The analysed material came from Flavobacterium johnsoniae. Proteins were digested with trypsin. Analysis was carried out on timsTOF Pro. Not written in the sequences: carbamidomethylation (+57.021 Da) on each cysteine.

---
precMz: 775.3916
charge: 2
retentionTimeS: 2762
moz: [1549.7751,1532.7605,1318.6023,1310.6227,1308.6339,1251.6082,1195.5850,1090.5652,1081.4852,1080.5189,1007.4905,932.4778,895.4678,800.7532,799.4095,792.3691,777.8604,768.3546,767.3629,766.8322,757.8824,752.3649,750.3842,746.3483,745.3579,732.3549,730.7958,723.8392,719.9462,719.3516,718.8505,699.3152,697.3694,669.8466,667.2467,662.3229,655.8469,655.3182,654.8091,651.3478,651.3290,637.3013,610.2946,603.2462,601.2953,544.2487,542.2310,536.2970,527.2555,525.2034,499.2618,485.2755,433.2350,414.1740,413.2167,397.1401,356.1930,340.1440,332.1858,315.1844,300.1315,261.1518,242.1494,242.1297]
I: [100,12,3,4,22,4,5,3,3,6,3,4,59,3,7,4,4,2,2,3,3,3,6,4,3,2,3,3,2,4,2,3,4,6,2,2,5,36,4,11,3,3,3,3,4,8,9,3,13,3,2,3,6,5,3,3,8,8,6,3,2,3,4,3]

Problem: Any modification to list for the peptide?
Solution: No modifications to list.

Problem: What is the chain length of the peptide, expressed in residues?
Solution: The peptide is 17 residues long.

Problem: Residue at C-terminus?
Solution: Lysine, K.

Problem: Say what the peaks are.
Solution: y3 = 261.1518, y5 = 433.2350, y7 = 651.3478, y9 = 895.4678, y14 = 1251.6082, y15 = 1308.6339, y15^2+ = 654.8091, y16^2+ = 718.8505, b2 = 242.1494, b4 = 356.1930, b5 = 413.2167, b7 = 527.2555, b8 = 655.3182, b9 = 752.3649, b8-H2O = 637.3013, a7 = 499.2618, p = 1549.7751, internal-QGGG = 300.1315, y16^2+ iso1 = 719.3516

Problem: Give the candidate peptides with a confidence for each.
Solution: IQGGGGGQPFFATAGGK
How sure: 99%

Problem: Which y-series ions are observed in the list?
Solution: y3, y5, y7, y9, y14, y15 and y16.

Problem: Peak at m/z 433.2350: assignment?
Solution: That's y5 at m/z 433.2350, in other words the last 5 residues (TAGGK), charge 1+.